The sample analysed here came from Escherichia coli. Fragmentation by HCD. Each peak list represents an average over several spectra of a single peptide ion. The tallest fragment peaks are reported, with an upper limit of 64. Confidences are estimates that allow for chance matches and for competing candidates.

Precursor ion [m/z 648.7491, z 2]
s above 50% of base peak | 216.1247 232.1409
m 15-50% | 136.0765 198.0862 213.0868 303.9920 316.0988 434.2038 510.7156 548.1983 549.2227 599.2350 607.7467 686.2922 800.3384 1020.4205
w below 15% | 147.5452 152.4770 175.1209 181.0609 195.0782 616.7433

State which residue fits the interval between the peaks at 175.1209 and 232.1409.
The peaks are 57.0200 apart, matching glycine (G) with residue mass 57.0215.

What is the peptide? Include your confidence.
1. EM[Oxidation]GYNHDSN[Deamidated]GR, 99%

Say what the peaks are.
m/z 136.08: imm Y
m/z 175.12: y1
m/z 213.09: b2-CH4SO
m/z 232.14: y2
m/z 316.10: b3-H2O
m/z 434.20: y4
m/z 510.72: y9(2+)
m/z 686.29: y6
m/z 800.34: y7
m/z 1020.42: y9